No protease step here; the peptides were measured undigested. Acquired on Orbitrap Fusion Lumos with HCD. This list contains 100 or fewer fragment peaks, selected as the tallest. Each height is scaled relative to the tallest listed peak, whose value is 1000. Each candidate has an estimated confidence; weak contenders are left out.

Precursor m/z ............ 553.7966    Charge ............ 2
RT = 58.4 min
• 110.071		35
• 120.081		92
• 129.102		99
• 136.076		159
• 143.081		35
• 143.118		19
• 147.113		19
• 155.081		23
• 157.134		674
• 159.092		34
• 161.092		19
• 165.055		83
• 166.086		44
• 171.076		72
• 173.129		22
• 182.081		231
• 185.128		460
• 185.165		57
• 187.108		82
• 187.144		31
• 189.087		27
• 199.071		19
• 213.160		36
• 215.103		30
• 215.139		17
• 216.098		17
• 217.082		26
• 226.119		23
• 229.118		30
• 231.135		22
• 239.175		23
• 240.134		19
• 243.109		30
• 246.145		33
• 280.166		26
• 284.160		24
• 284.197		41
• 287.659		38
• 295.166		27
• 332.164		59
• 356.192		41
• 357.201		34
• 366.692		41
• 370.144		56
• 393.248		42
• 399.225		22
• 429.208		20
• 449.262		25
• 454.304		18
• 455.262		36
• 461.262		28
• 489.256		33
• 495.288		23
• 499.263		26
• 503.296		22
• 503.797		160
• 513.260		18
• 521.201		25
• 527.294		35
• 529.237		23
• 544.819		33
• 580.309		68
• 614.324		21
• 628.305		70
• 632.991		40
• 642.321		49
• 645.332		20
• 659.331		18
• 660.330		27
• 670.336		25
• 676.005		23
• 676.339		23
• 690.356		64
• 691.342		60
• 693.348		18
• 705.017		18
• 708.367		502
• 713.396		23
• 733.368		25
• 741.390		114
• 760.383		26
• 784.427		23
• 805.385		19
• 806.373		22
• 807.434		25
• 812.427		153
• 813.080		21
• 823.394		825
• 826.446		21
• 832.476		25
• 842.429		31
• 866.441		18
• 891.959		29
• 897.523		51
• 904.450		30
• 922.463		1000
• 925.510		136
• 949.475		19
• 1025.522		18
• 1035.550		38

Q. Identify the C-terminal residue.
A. Residue: tyrosine (Y).

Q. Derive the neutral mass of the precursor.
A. Mass (neutral) 1105.579 Da, computed as (m/z − 1.00728) × 2.

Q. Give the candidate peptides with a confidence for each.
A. ALVDQRELY, 0.99

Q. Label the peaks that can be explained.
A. 182.081 is y1, 295.166 is y2, 580.309 is y4, 708.367 is y5, 823.394 is y6, 922.463 is y7, 1035.550 is y8, 185.128 is b2, 284.197 is b3, 399.225 is b4, 812.427 is b7, 925.510 is b8, 690.356 is y5-H2O, 691.342 is y5-NH3, 805.385 is y6-H2O, 806.373 is y6-NH3, 904.450 is y7-H2O, 157.134 is a2, 784.427 is a7, 185.165 is int. LV-CO, 187.108 is int. VD-CO, 213.160 is int. LV, 215.103 is int. VD, 499.263 is int. VDQR, 527.294 is int. QREL, 529.237 is int. DQRE, 136.076 is imm Y

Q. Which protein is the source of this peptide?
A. Trafficking protein particle complex subunit 2-like protein (TRAPPC2L, Q9UL33), residues 49 to 57.